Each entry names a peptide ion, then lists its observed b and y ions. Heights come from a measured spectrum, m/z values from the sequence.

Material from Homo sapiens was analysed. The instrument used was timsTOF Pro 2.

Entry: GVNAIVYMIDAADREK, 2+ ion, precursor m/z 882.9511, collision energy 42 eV
<peaks>
342.177;42 (b4)
432.257;44 (y3)
455.261;100 (b5)
554.330;48 (b6)
618.321;77 (y5)
804.385;87 (y7)
917.469;73 (y8)
1211.573;19 (y10)
1310.641;42 (y11)
1423.725;19 (y12)
1494.762;48 (y13)
</peaks>

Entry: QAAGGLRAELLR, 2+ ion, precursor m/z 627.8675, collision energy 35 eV
<peaks>
288.203;35 (y2)
401.287;100 (y3)
530.330;70 (y4)
601.367;27 (y5)
654.368;12 (b7)
854.448;15 (b9)
967.532;62 (b10)
984.595;23 (y9)
1055.632;29 (y10)
1080.616;47 (b11)
</peaks>

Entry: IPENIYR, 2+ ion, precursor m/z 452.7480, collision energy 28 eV
<peaks>
338.182;47 (y2)
451.266;41 (y3)
454.230;8 (b4)
565.309;79 (y4)
694.352;100 (y5)
791.405;53 (y6)
</peaks>

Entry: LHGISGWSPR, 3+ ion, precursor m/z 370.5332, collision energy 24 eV
<peaks>
251.150;11 (b2)
272.172;10 (y2)
308.172;100 (b3)
359.204;68 (y3)
421.256;20 (b4)
430.225;67 (y8 2+)
468.240;9 (b9 2+)
508.288;41 (b5)
545.283;11 (y4)
565.309;47 (b6)
602.305;9 (y5)
689.337;12 (y6)
751.389;20 (b7)
</peaks>

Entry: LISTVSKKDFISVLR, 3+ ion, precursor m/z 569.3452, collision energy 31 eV
<peaks>
314.207;27 (b3)
429.276;29 (b8 2+)
474.303;42 (y4)
489.293;100 (y8 2+)
553.340;35 (y9 2+)
596.856;30 (y10 2+)
696.914;30 (y12 2+)
734.456;16 (y6)
740.430;57 (y13 2+)
796.972;73 (y14 2+)
849.483;57 (y7)
977.578;47 (y8)
1192.705;44 (y10)
</peaks>

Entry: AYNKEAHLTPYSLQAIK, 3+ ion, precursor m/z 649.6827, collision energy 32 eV
<peaks>
235.108;13 (b2)
331.234;83 (y3)
349.151;32 (b3)
407.696;97 (b7 2+)
411.740;32 (y7 2+)
459.293;42 (y4)
460.266;64 (y8 2+)
464.238;62 (b8 2+)
477.246;59 (b4)
514.762;78 (b9 2+)
563.288;75 (b10 2+)
572.377;14 (y5)
644.820;13 (b11 2+)
659.409;58 (y6)
677.325;37 (b6)
688.336;46 (b12 2+)
808.907;75 (b14 2+)
814.384;59 (b7)
822.472;68 (y7)
856.970;67 (y15 2+)
919.525;100 (y8)
927.468;28 (b8)
1020.572;83 (y9)
1028.516;29 (b9)
1133.656;47 (y10)
</peaks>

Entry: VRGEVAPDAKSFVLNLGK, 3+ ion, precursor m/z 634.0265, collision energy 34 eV
<peaks>
355.203;18 (b7 2+)
431.261;41 (y4)
442.241;21 (b4)
541.309;18 (b5)
544.345;46 (y5)
612.346;100 (b6)
643.414;7 (y6)
824.426;45 (b8)
895.463;16 (b9)
1023.558;17 (b10)
</peaks>

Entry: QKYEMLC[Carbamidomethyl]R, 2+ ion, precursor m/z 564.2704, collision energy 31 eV
<peaks>
448.234;42 (y3)
579.274;75 (y4)
708.317;52 (y5)
871.380;72 (y6)
999.475;100 (y7)
</peaks>

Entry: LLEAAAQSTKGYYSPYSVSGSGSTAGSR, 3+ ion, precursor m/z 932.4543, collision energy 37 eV
<peaks>
319.172;29 (y3)
356.218;45 (b3)
390.210;55 (y4)
427.255;17 (b4)
433.702;61 (y10 2+)
483.236;14 (y11 2+)
491.257;51 (y5)
498.292;65 (b5)
569.329;44 (b6)
578.289;29 (y6)
617.327;56 (b12 2+)
635.311;30 (y7)
656.810;94 (y14 2+)
697.388;14 (b7)
700.326;53 (y15 2+)
722.343;13 (y8)
742.375;52 (b14 2+)
779.364;70 (y9)
781.858;30 (y16 2+)
784.420;26 (b8)
866.396;100 (y10)
872.433;60 (b16 2+)
885.468;14 (b9)
915.949;16 (b17 2+)
955.948;13 (y19 2+)
965.465;55 (y11)
965.483;48 (b18 2+)
1006.471;16 (y20 2+)
1008.999;29 (b19 2+)
1049.987;34 (y21 2+)
1070.584;34 (b11)
1114.017;13 (y22 2+)
1149.535;58 (y23 2+)
1185.054;30 (y24 2+)
1215.560;13 (y13)
1220.572;30 (y25 2+)
1233.647;35 (b12)
1285.094;35 (y26 2+)
1312.613;43 (y14)
1396.711;14 (b13)
1399.645;29 (y15)
1483.743;14 (b14)
</peaks>